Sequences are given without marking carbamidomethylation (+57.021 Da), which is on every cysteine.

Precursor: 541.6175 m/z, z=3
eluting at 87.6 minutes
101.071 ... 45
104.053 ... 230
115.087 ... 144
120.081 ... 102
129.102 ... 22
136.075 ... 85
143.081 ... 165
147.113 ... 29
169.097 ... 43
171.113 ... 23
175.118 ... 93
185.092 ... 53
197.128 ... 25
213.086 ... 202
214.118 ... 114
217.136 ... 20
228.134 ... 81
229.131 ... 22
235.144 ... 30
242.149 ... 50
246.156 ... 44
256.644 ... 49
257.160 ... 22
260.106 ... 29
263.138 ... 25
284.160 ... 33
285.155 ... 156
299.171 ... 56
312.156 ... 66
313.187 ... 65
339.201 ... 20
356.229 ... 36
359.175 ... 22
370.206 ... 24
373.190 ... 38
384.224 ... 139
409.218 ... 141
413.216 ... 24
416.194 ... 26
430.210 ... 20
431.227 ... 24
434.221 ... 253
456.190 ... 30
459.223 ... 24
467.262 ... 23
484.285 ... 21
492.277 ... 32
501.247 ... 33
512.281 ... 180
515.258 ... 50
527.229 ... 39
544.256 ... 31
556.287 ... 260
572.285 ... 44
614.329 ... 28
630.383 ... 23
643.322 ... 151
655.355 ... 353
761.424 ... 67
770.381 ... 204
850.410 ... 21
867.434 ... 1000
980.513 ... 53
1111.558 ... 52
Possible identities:
1. AAAAVQMLPDVFYAR, 99%
PTMs: none
Elemental formula: C74H115N19O20S
Error: +1.2 ppm
Matched intensity: 86%
Backbone bonds with an ion: 13 of 14
Protein: alanine transaminase (AXG93_4620s2190, A0A176VX62)
Protein's organism: Marchantia polymorpha
Precursor neutral mass: 1621.831 Da
Residues whose order the peaks leave open: none
Peak annotations: 867.434 y7, 655.355 y5, 556.287 y4, 434.221 y7^2, 104.053 imm(M), 770.381 y6, 213.086 int(PD), 512.281 b6, 143.081 b2, 285.155 b4, 643.322 b7, 115.087 a2, 409.218 y3, 384.224 b5, 214.118 b3, 120.081 imm(F), 175.118 y1, 136.075 imm(Y), 228.134 int(VQ), 312.156 int(PDV), 313.187 int(AAAV), 299.171 int(AVQ), 980.513 y8, 185.092 int(PD-28), 1111.558 y9, 242.149 int(AAV), 101.071 imm(Q), 246.156 y2, 373.190 int(QML), 356.229 a5, 260.106 int(QM), 459.223 int(PDVF), 370.206 int(AAVQ), 171.113 int(AV), 359.175 int(VQM), 257.160 a4, 229.131 y2-17, 850.410 y7-17, 484.285 a6, 430.210 int(AVQM)

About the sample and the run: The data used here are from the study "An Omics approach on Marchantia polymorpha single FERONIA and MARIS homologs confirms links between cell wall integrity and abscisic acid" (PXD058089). organism=Marchantia polymorpha. Recorded for this sample: run type: fraction series; material: thallus with rhizoids; pooled conditions: Tak-1, Tak-2, Mpfer-1, Mpmri-1; extract: strong cation exchange fractionation; fraction: SCX fraction 5. Proteins were cut into peptides with trypsin. Which instrument and fragmentation? Q Exactive Plus and HCD.